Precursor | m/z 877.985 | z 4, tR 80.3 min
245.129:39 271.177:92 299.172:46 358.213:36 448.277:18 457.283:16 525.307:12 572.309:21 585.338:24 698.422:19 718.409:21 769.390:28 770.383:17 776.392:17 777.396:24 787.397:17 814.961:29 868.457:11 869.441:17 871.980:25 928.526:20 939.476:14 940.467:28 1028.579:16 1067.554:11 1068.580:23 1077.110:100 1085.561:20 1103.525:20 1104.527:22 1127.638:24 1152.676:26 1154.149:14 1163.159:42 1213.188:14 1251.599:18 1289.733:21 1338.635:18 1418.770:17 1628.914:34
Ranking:
1) AAGVPFIVDNTVATPSLLNPIEHGANLVIHSLTK, probability 0.90
Modifications: none
Chemical formula: C159H258N42O47
Explained intensity: 72%
Cleavages seen: 15 of 33
Order taken from the database: A1-V4, P5-T11, S16-L17, P20-I21, G24-V28, S31-K34
Matched peaks: 245.129: int PF, 271.177: a4, 299.172: b4, 358.213: int PFI, 448.277: y4, 457.283: int VPFI, 525.307: int PSLLN, 572.309: int PFIVD, 585.338: y5, 698.422: y6, 718.409: y20^3, 814.961: y15^2, 871.980: y16^2, 928.526: y17^2, 1028.579: y19^2, 1067.554: b11-H2O, 1077.110: y20^2, 1085.561: b11, 1127.638: y21^2, 1152.676: y11, 1154.149: y22-H2O^2, 1163.159: y22^2, 1289.733: y12, 1418.770: y13, 1628.914: y15

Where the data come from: The origin of the sample is Maribacter sp. MAR_2009_72. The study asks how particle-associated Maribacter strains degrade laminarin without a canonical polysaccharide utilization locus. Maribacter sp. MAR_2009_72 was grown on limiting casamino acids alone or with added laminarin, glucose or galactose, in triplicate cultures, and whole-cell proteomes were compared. Conditions of this sample: strain: MAR_2009_72 (DSM 29384); material: cells; medium: HaHa_100V with 0.3 g/L casamino acids; treatment: galactose; dose: 2 g/L; time: harvest at OD600 0.25. Enzymatic digestion was performed using trypsin. Note that the data were acquired on Q Exactive HF with HCD fragmentation.